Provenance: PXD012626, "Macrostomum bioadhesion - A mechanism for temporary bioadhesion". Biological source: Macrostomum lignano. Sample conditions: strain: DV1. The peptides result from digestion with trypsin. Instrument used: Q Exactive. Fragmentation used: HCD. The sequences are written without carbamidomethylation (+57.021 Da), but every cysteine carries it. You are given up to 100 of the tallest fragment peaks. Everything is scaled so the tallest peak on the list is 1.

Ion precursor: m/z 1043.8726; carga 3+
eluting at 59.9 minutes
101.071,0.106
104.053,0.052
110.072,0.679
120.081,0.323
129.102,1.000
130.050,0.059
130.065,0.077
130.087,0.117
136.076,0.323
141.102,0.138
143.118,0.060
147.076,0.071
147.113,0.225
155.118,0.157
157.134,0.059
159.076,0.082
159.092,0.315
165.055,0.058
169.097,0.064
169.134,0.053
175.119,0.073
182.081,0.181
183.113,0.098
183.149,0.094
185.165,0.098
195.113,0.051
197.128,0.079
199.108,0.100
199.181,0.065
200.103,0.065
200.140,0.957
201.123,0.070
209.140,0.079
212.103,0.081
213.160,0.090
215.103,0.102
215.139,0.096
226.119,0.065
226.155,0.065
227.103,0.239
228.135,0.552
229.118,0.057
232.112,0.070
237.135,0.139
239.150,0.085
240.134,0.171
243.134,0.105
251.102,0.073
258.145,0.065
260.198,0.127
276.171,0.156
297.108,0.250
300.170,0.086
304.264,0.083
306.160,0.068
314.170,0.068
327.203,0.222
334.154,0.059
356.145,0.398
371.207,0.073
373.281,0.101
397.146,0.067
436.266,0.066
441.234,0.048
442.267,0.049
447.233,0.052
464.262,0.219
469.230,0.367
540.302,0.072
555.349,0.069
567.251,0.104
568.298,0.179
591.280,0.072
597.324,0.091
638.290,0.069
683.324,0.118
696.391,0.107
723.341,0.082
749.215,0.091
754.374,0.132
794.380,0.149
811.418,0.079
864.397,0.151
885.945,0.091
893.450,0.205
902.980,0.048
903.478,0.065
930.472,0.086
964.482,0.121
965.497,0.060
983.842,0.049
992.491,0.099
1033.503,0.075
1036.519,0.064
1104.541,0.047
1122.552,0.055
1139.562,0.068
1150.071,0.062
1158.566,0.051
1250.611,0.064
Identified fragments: 182.081 = y1 +Y | 297.108 = y2 +D | 864.397 = y7 | 992.491 = y8 +K | 1139.562 = y9 +F | 228.135 = b2 +NI | 327.203 = b3 +V | 464.262 = b4 +H | 723.341 = b7 +GSD | 794.380 = b8 +A | 893.450 = b9 +V | 964.482 = b10 +A | 1122.552 = b12 +SA | 1250.611 = b13 +Q | 754.374 = b15 2+ +KE | 902.980 = b18 2+ +IAL | 1033.503 = b11-H2O | 1104.541 = b12-H2O | 200.140 = a2 | 436.266 = a4 | 159.076 = internal AS | 185.165 = internal IV-CO | 199.108 = internal PE-CO | 200.103 = internal AQ | 209.140 = internal VH-CO | 213.160 = internal IV | 215.103 = internal VD | 215.139 = internal EI-CO | 226.155 = internal KP | 227.103 = internal PE | 237.135 = internal VH | 240.134 = internal KE-H2O | 243.134 = internal EI | 258.145 = internal KE | 276.171 = internal FK | 300.170 = internal LW | 306.160 = internal WF-CO | 314.170 = internal EIA | 334.154 = internal WF | 356.145 = internal PEE | 371.207 = internal ALW | 397.146 = internal HGSD | 442.267 = internal KEIA | 469.230 = internal PEEL | 568.298 = internal PEELV | 683.324 = internal PEELVD | 101.071 = immonium Q | 110.072 = immonium H | 120.081 = immonium F | 136.076 = immonium Y | 159.092 = immonium W | 903.478 = b18 2+ 13C
Possible sequences: {"NIVHGSDAVASAQKEIALWFKPEELVDY": 0.99}
Formula: C143H217N35O44
Precursor mass error: +4.5 ppm
Matched intensity: 65%
Bond coverage: 16 of 27
Observed mass: 3128.596 Da
Order taken from the database: N1-I2, G5-D7, S11-A12, K14-E15, I16-L18, P22-V26